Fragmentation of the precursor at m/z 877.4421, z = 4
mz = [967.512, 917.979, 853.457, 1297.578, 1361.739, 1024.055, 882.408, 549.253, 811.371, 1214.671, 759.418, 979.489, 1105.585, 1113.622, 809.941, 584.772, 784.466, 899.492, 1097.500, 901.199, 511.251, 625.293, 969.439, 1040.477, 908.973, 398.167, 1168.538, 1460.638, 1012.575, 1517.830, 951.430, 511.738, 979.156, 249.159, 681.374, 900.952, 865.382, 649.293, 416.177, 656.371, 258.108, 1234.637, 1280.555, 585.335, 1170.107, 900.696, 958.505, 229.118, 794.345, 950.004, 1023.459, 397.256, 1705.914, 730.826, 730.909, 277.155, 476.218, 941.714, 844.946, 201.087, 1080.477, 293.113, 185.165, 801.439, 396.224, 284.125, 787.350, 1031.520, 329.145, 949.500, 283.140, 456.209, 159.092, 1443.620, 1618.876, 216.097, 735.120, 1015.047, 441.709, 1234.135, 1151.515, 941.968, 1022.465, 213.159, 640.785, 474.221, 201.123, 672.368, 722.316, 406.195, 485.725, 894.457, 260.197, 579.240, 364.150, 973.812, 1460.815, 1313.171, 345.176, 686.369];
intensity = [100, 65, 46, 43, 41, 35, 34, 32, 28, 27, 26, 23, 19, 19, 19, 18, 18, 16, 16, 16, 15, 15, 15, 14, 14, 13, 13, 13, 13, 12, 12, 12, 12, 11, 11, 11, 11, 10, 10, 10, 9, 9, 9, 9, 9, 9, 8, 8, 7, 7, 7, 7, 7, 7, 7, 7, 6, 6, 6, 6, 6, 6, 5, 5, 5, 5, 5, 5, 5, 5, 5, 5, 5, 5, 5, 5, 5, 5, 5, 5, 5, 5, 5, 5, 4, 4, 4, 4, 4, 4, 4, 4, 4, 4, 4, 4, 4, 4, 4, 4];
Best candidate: PDANINWASAGAEYIVESTGVFTTIDKASTHLK
ID confidence: favoured
Marked peaks: immonium W 159.092 | internal IV-CO 185.165 | internal AE 201.087 | internal VE-CO 201.123 | internal IV 213.159 | internal SAG 216.097 | internal VE 229.118 | internal YI-CO 249.159 | internal GAE 258.108 | y2 260.197 | internal YI 277.155 | b3 284.125 | internal EY 293.113 | internal AGAE 329.145 | internal STGV 345.176 | internal AEY 364.150 | y3 397.256 | b4 398.167 | internal EYI 406.195 | b5 511.251 | y5 585.335 | b6 625.293 | y6 656.371 | y12-H2O(2+) 672.368 | y12(2+) 681.374 | y13(2+) 730.909 | y14(2+) 759.418 | y7 784.466 | b7-NH3 794.345 | y15(2+) 809.941 | b7 811.371 | y16-NH3(2+) 844.946 | y16(2+) 853.457 | b8-NH3 865.382 | b8 882.408 | y8 899.492 | y17-H2O(2+) 908.973 | y17(2+) 917.979 | b9-H2O 951.430 | y18-H2O(2+) 958.505 | y18(2+) 967.512 | b9 969.439 | y9 1012.575 | y19-H2O(2+) 1015.047 | b10-H2O 1022.465 | b10-NH3 1023.459 | y19(2+) 1024.055 | b10 1040.477 | b11-NH3 1080.477 | b11 1097.500 | y20(2+) 1105.585 | y10 1113.622 | b12-NH3 1151.515 | b12 1168.538 | y21(2+) 1170.107 | y11 1214.671 | y23(2+) 1234.135 | y23(2+) 13C 1234.637 | b13-NH3 1280.555 | b13 1297.578 | y25(2+) 1313.171 | y12 1361.739 | b14-NH3 1443.620 | b14 1460.638 | y13 1460.815 | y14 1517.830 | y15 1618.876 | y16 1705.914

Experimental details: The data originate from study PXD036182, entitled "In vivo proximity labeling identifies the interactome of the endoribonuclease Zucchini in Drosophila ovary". Sample from Drosophila melanogaster. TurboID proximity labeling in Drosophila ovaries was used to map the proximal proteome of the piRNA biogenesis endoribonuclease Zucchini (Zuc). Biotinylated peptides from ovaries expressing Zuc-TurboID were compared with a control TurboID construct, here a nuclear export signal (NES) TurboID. Proteins were cut into peptides with trypsin. Mass spectrometer Orbitrap Eclipse, fragmentation HCD.